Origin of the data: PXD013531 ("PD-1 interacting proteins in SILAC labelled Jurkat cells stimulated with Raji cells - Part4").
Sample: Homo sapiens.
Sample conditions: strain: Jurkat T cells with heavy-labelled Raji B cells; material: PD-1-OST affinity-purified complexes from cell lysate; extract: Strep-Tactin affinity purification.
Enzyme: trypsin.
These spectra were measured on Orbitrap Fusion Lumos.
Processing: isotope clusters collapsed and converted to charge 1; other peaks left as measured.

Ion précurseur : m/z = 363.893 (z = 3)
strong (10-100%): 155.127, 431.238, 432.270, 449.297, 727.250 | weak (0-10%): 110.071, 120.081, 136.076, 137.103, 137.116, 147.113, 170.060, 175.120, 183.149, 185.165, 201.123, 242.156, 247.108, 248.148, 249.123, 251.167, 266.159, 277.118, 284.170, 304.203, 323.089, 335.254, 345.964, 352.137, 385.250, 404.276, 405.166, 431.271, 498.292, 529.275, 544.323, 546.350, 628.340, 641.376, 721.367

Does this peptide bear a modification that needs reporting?
Yes, report a heavy SILAC label on K1 and a heavy SILAC label on K9.

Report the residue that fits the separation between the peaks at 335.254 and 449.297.
The gap amounts to 114.043; the matching residue is asparagine (N) at residue mass 114.043.

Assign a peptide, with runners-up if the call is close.
K[+8.0142]VVNPLFEK[+8.0142]
Chance of being right: 99%

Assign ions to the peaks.
431.238: y3
432.270: b4-NH3
449.297: b4
155.127: y1
137.116: y1-H2O
266.159: y2-H2O
641.376: y5
544.323: y4
284.170: y2
120.081: immonium F
546.350: b5
335.254: b3

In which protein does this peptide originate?
Large ribosomal subunit protein eL8 (RPL7A, P62424), residues 26 to 34.